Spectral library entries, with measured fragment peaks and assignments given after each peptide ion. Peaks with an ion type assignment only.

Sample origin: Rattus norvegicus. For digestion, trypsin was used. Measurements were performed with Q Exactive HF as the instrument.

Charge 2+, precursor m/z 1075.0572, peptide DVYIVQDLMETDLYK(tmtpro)
136.076 71 imm. Y
187.108 14 a2
215.103 27 b2
228.134 4 internal VQ
244.093 8 internal QD
249.160 12 internal YI-CO
277.155 12 internal YI
305.214 5 tag ion
343.161 14 internal VQD
357.177 7 internal QDL
360.156 6 b3-H2O
376.223 6 internal VYI
378.166 100 b3
451.320 59 y1
456.245 9 internal IVQD
463.255 7 a4
491.250 42 b4
590.318 10 b5
614.383 53 y2
727.468 37 y3
833.402 8 b7
842.494 30 y4
925.530 3 y5-H2O
943.542 42 y5
946.489 5 b8
1054.575 8 y6-H2O
1072.585 37 y6
1185.614 4 y7-H2O
1203.625 37 y7
1316.710 15 y8
1413.721 4 y9-H2O
1431.736 18 y9
1542.774 9 y10-NH3
1559.795 13 y10
1658.863 9 y11
How sure: confident